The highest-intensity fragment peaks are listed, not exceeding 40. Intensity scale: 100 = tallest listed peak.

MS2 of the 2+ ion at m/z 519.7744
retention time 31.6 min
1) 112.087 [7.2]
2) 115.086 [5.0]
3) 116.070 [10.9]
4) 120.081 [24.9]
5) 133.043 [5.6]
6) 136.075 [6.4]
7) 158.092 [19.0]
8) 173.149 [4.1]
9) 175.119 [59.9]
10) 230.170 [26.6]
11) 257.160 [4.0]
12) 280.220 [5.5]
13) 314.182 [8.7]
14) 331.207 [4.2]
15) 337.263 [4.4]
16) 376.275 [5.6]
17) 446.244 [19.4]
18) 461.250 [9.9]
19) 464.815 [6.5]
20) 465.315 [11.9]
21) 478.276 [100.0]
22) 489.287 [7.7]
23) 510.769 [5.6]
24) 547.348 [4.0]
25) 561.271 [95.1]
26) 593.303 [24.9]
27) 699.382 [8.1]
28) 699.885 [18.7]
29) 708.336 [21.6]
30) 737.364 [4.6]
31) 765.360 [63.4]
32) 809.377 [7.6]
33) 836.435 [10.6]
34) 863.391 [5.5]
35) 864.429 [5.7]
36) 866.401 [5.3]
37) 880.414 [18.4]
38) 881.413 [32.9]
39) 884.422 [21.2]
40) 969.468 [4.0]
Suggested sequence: (tmt)-TDDFGVR, probability 0.99
PTMs: a TMT 6/10/11-plex tag on the N-terminus; Formula: C42[13C]4H72N11[15N]O15; Precursor error: -0.2 ppm; Cleavages seen: 5 of 6; Protein match: Sarcosine dehydrogenase, mitochondrial (Sardh, Q99LB7); Taxon: Mus musculus; Residues the ladder does not order: T1-D2
Peak labels: y1 (175.12) | y3 (331.21) | y4 (478.28) | y5 (593.30) | b2 (446.24) | b3 (561.27) | b4 (708.34) | b5 (765.36) | b6 (864.43) | y1-NH3 (158.09) | y2-NH3 (257.16) | y3-NH3 (314.18) | y4-NH3 (461.25) | a5 (737.36) | a6 (836.44) | p-H2O++ (510.77) | immonium R-NH3 (112.09) | immonium F (120.08) | intact tag (230.17)

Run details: The analysed material came from Mus musculus. Experimental condition: strain: C57BL/6N; sex: male and female mixed in TMT set. Enzymatic digestion was performed using trypsin. Acquisition details: instrument Orbitrap Exploris 240, fragmentation HCD.